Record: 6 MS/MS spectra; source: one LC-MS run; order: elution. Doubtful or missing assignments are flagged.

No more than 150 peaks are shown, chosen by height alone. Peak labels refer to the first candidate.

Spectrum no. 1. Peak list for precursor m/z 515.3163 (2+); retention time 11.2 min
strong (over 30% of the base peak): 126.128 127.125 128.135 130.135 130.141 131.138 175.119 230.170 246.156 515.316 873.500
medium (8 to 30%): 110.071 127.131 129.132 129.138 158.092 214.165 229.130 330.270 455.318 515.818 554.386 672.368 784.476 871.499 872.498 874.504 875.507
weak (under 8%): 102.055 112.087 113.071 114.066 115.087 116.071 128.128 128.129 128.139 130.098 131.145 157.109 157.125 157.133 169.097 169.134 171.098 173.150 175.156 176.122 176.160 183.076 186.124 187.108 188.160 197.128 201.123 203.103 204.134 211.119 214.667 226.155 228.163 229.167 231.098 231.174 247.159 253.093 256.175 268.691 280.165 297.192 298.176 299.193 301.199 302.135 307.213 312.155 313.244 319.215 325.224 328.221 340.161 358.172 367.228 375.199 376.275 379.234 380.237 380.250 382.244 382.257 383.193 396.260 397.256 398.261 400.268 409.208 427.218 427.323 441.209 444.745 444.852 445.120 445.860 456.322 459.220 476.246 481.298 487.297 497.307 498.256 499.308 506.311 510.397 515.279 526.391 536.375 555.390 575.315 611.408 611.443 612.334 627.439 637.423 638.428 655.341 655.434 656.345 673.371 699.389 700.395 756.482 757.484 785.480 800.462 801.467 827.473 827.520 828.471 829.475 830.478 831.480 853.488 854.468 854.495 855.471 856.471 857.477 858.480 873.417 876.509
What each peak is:
| m/z | ion |
|---|---|
| 128.135 | reporter |
| 230.170 | tag ion |
| 246.156 | y2 |
| 130.141 | reporter |
| 175.119 | y1 |
| 126.128 | reporter |
| 127.125 | reporter |
| 131.138 | reporter |
| 130.135 | reporter |
| 515.316 | p(2+) |
| 129.138 | reporter |
| 127.131 | reporter |
| 554.386 | b3 |
| 129.132 | reporter |
| 455.318 | b2 |
| 515.818 | p(2+) M+1 |
| 158.092 | y1-17 |
| 229.130 | y2-17 |
| 330.270 | a1 |
| 672.368 | y6 |
| 784.476 | b5 |
| 655.434 | b4 |
| 637.423 | b4-18 |
| 756.482 | a5 |
| 298.176 | internal PVT |
| 427.323 | a2 |
| 112.087 | immonium R-17 |
| 102.055 | immonium E |
| 427.218 | internal PVTE |
| 655.341 | y6-17 |
| 476.246 | y4 |
| 526.391 | a3 |
| 231.174 | tag ion M+1 |
| 555.390 | b3 M+1 |
| 247.159 | y2 M+1 |
| 575.315 | y5 |
| 280.165 | internal PVT-18 |
| 319.215 | b4-18(2+) |
| 302.135 | internal TEA |
| 785.480 | b5 M+1 |
| 459.220 | y4-17 |
| 128.128 | reporter |
| 456.322 | b2 M+1 |
| 627.439 | a4 |
| 757.484 | a5 M+1 |
| 673.371 | y6 M+1 |
| 328.221 | b4(2+) |
| 176.122 | y1 M+1 |
| 536.375 | b3-18 |
| 375.199 | y3 |
| 498.256 | internal PVTEA |
| 358.172 | y3-17 |
| 638.428 | b4-18 M+1 |
| 128.129 | reporter |
| 656.345 | y6-17 M+1 |
| 131.145 | reporter |
| 157.109 | y1-18 |
| 506.311 | p-18(2+) |
| 128.139 | reporter |
ID: [TMT6plex]-KPVTEAR
Match confidence: low, 55%
Alternative assignments: K[TMT6plex]PVTEAR - very low, 25%
Positional isomers that this scan does not fully resolve.

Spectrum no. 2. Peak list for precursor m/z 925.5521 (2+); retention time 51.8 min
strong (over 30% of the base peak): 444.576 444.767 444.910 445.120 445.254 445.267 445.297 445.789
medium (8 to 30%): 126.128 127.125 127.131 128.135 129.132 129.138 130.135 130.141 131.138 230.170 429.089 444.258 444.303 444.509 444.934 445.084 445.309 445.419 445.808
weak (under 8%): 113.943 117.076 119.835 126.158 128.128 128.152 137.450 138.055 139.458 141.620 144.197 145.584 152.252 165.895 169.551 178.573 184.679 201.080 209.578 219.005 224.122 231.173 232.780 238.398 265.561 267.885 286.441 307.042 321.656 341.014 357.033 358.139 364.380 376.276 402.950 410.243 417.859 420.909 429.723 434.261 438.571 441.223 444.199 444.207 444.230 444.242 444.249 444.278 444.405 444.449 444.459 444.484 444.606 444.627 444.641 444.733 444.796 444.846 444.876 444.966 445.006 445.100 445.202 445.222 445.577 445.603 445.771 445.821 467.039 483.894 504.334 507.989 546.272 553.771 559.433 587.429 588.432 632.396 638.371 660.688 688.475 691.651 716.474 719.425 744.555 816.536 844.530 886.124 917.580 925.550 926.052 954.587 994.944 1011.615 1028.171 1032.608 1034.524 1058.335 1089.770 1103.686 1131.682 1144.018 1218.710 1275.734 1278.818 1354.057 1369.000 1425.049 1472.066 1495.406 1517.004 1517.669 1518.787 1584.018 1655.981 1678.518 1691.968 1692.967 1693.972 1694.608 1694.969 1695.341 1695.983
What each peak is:
| m/z | ion |
|---|---|
| 128.135 | reporter |
| 129.132 | reporter |
| 131.138 | reporter |
| 130.135 | reporter |
| 126.128 | reporter |
| 444.258 | y7-18(2+) |
| 230.170 | tag ion |
| 127.125 | reporter |
| 130.141 | reporter |
| 127.131 | reporter |
| 129.138 | reporter |
| 925.550 | p(2+) |
| 376.276 | y1 |
| 1032.608 | b5 |
| 559.433 | a1 |
| 587.429 | b1 |
| 719.425 | y5 |
| 1103.686 | a6 |
| 688.475 | a2 |
| 638.371 | b8(2+) |
| 716.474 | b2 |
| 504.334 | y2 |
| 844.530 | b3 |
| 1275.734 | b8 |
| 128.128 | reporter |
| 816.536 | a3 |
| 231.173 | tag ion M+1 |
| 1131.682 | b6 |
| 926.052 | p(2+) M+1 |
| 1218.710 | b7 |
| 588.432 | b1 M+1 |
| 632.396 | y4 |
ID: [TMT6plex]-K[TMT6plex]EQTSVSGAQK[TMT6plex]
Match confidence: fairly high, 90%
Alternative assignments: none found

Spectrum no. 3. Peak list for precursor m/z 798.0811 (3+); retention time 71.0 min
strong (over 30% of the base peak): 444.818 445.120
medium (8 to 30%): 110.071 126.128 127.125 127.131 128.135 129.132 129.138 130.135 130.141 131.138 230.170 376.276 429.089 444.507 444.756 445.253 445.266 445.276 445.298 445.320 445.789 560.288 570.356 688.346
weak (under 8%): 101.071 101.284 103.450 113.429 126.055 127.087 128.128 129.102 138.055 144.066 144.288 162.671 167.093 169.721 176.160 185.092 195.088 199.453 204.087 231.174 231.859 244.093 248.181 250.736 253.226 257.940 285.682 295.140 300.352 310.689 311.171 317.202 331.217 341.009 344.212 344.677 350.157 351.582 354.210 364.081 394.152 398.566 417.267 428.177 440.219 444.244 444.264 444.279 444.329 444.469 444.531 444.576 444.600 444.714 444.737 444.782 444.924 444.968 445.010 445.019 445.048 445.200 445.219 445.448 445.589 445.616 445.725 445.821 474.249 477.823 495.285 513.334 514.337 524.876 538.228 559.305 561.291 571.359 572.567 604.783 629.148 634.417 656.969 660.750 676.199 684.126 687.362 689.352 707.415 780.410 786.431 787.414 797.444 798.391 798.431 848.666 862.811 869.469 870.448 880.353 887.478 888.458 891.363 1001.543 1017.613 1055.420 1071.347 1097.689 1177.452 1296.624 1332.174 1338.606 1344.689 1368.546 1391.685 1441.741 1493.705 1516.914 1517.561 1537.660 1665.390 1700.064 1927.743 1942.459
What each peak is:
| m/z | ion |
|---|---|
| 128.135 | reporter |
| 127.125 | reporter |
| 131.138 | reporter |
| 230.170 | tag ion |
| 129.132 | reporter |
| 130.141 | reporter |
| 570.356 | y3 |
| 130.135 | reporter |
| 110.071 | immonium H |
| 126.128 | reporter |
| 127.131 | reporter |
| 560.288 | b3 |
| 376.276 | y1 |
| 129.138 | reporter |
| 688.346 | b4 |
| 513.334 | y2 |
| 787.414 | b5 |
| 707.415 | y4 |
| 101.071 | immonium Q |
| 317.202 | b1 |
| 888.458 | b6 |
| 1391.685 | y10 |
| 571.359 | y3 M+1 |
| 561.291 | b3 M+1 |
| 870.448 | b6-18 |
| 1001.543 | b7 |
| 354.210 | y4(2+) |
| 128.128 | reporter |
| 689.352 | b4 M+1 |
| 417.267 | a2 |
| 514.337 | y2 M+1 |
| 285.682 | y3(2+) |
| 231.174 | tag ion M+1 |
| 474.249 | y6-17(2+) |
ID: [TMT6plex]-SQN[Deamidated]QVTIPSQDQEHGHK[TMT6plex]
Match confidence: fairly high, 90%
Alternative assignments: none found

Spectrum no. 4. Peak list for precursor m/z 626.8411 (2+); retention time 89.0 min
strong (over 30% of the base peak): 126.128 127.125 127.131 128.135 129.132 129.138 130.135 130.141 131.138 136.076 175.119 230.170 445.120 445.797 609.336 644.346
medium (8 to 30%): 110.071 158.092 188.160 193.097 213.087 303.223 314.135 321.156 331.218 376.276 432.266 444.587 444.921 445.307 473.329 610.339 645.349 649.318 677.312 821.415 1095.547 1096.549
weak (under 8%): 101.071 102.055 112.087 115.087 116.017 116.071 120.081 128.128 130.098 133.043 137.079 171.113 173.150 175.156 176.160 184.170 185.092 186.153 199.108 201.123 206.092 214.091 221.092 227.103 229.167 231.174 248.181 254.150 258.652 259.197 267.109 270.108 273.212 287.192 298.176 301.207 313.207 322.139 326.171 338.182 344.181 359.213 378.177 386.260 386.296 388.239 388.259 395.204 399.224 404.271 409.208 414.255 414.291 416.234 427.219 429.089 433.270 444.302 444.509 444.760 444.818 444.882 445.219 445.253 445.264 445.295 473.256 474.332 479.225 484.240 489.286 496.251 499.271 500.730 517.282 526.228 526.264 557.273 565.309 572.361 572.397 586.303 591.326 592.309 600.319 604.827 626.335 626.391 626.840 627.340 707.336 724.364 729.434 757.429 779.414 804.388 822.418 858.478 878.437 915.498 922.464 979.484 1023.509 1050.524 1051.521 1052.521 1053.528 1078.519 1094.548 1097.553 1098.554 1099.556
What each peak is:
| m/z | ion |
|---|---|
| 129.138 | reporter |
| 129.132 | reporter |
| 130.135 | reporter |
| 127.125 | reporter |
| 230.170 | tag ion |
| 128.135 | reporter |
| 126.128 | reporter |
| 644.346 | b4 |
| 131.138 | reporter |
| 609.336 | y5 |
| 130.141 | reporter |
| 127.131 | reporter |
| 136.076 | immonium Y |
| 175.119 | y1 |
| 331.218 | b1 |
| 432.266 | b2 |
| 158.092 | y1-17 |
| 821.415 | y7 |
| 645.349 | b4 M+1 |
| 610.339 | y5 M+1 |
| 303.223 | a1 |
| 321.156 | y2-17 |
| 314.135 | internal TPD |
| 378.177 | y3-17 |
| 326.171 | internal PDI |
| 479.225 | y4-17 |
| 112.087 | immonium R-17 |
| 626.840 | p(2+) |
| 128.128 | reporter |
| 395.204 | y3 |
| 404.271 | a2 |
| 496.251 | y4 |
| 627.340 | p(2+) M+1 |
| 757.429 | b5 |
| 427.219 | internal TPDI |
| 822.418 | y7 M+1 |
| 915.498 | b7 |
| 922.464 | y8 |
| 231.174 | tag ion M+1 |
| 414.255 | b2-18 |
| 338.182 | y2 |
| 322.139 | internal TGY |
| 707.336 | y6-17 |
| 724.364 | y6 |
| 858.478 | b6 |
| 804.388 | y7-17 |
| 591.326 | y5-18 |
| 592.309 | y5-17 |
| 137.079 | immonium Y M+1 |
| 729.434 | a5 |
| 433.270 | b2 M+1 |
| 484.240 | internal PDITG |
ID: [TMT6plex]-TTPDITGYR
Match confidence: high, 99%
Alternative assignments: none found

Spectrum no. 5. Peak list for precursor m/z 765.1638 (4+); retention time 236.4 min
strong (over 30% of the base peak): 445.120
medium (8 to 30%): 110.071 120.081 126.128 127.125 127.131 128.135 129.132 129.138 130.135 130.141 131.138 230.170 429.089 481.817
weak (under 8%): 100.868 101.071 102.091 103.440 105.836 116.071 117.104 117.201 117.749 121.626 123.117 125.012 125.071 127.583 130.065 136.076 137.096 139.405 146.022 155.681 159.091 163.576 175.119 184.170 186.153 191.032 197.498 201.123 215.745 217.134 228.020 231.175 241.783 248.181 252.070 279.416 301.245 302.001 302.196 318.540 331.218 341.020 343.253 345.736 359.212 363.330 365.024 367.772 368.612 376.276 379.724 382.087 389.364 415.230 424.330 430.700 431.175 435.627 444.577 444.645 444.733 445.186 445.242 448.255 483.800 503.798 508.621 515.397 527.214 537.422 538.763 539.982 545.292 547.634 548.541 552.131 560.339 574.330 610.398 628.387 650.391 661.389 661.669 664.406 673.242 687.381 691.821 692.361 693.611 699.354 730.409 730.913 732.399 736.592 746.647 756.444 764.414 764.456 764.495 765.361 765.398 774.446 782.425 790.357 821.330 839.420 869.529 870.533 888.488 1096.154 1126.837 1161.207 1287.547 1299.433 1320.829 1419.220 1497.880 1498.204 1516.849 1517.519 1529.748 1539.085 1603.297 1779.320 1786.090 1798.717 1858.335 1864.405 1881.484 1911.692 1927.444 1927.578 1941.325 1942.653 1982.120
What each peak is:
| m/z | ion |
|---|---|
| 230.170 | tag ion |
| 110.071 | immonium H |
| 130.135 | reporter |
| 128.135 | reporter |
| 127.125 | reporter |
| 131.138 | reporter |
| 126.128 | reporter |
| 130.141 | reporter |
| 129.132 | reporter |
| 129.138 | reporter |
| 120.081 | immonium F |
| 127.131 | reporter |
| 869.529 | b6 |
| 503.798 | b7(2+) |
| 175.119 | y1 |
| 870.533 | b6 M+1 |
| 159.091 | immonium W |
| 888.488 | y8 |
| 756.444 | b5 |
| 560.339 | b8(2+) |
| 774.446 | y7 |
| 574.330 | y5 |
| 661.389 | b10(2+) |
| 101.071 | immonium Q |
| 732.399 | b11-18(2+) |
| 343.253 | b1 |
| 231.175 | tag ion M+1 |
ID: [TMT6plex]-LQDGLLHITTC[Carbamidomethyl]SFVAPWNSLSLAQR with an M+1 precursor
Match confidence: fairly high, 90%
Alternative assignments: none found

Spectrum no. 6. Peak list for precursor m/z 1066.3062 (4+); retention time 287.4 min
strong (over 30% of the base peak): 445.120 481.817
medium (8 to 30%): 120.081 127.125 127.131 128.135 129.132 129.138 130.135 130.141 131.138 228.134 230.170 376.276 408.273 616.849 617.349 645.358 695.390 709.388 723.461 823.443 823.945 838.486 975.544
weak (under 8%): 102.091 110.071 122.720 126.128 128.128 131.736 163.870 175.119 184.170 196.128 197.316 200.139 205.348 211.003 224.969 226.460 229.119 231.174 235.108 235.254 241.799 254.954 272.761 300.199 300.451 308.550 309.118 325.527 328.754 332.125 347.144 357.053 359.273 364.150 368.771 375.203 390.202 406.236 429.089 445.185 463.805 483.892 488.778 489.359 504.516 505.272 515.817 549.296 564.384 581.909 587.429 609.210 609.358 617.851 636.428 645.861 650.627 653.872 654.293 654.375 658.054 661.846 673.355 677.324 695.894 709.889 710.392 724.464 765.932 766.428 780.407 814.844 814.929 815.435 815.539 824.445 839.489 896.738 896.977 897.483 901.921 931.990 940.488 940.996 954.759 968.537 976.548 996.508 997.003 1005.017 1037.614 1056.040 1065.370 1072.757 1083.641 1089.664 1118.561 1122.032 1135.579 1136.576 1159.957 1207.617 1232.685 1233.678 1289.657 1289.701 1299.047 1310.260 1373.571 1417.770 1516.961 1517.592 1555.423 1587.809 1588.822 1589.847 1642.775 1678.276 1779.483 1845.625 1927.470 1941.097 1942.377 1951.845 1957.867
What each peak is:
| m/z | ion |
|---|---|
| 823.443 | b11(2+) |
| 130.135 | reporter |
| 128.135 | reporter |
| 129.138 | reporter |
| 823.945 | b11(2+) M+1 |
| 616.849 | b7(2+) |
| 723.461 | y4 |
| 127.125 | reporter |
| 230.170 | tag ion |
| 408.273 | b3(2+) |
| 120.081 | immonium F |
| 131.138 | reporter |
| 130.141 | reporter |
| 617.349 | b7(2+) M+1 |
| 709.388 | b9(2+) |
| 127.131 | reporter |
| 129.132 | reporter |
| 376.276 | y1 |
| 645.358 | b8(2+) |
| 975.544 | y6 |
| 838.486 | y5 |
| 228.134 | internal IGG |
| 126.128 | reporter |
| 824.445 | b11(2+) M+2 |
| 489.359 | y2 |
| 815.539 | b3 |
| 896.977 | b12(2+) |
| 110.071 | immonium H |
| 709.889 | b9(2+) M+1 |
| 724.464 | y4 M+1 |
| 587.429 | b1 |
| 814.929 | b11-17(2+) |
| 710.392 | b9(2+) M+2 |
| 765.932 | b10(2+) |
| 976.548 | y6 M+1 |
| 1232.685 | b7 |
| 1005.017 | b14(2+) |
| 940.996 | b13(2+) M+1 |
| 1588.822 | y13-64 M+1 |
| 636.428 | y3 |
| 1417.770 | b9 |
| 645.861 | b8(2+) M+1 |
| 617.851 | b7(2+) M+2 |
| 1587.809 | y13-64 |
| 1136.576 | y7 M+1 |
| 1289.701 | b8 |
| 1135.579 | y7 |
| 839.489 | y5 M+1 |
| 231.174 | tag ion M+1 |
| 364.150 | internal FSE |
| 940.488 | b13(2+) |
| 128.128 | reporter |
| 766.428 | b10(2+) M+1 |
| 897.483 | b12(2+) M+1 |
| 996.508 | y16(2+) |
| 997.003 | y16(2+) M+1 |
| 1289.657 | y9-64 |
| 815.435 | b11-17(2+) M+1 |
| 515.817 | b5(2+) |
| 677.324 | y9(2+) |
| 375.203 | internal FLN |
| 1233.678 | b7 M+1 |
| 390.202 | internal EFL |
ID: [TMT6plex]-K[TMT6plex]LDTNSDGQLDFSEFLNLIGGLAM[Oxidation]AC[Carbamidomethyl]HDSFLK[TMT6plex] with an M+2 precursor
Match confidence: high, 98%
Alternative assignments: none found

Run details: The sample analysed here came from Homo sapiens. The study sought seminal plasma proteome signatures of infertile men grouped by semen parameters (normozoospermic, asthenozoospermic, oligozoospermic, azoospermic; 4 each). It used TMT 10-plex quantification in two multiplex pools, each with 8 patient samples plus a pooled internal control, and analysed stable-protein pairs. The single deposited run is one multiplexed pool mixing several patient groups. Sample details: material: seminal plasma. Protease used: trypsin. Recorded with HCD fragmentation (instrument: LTQ Orbitrap Velos).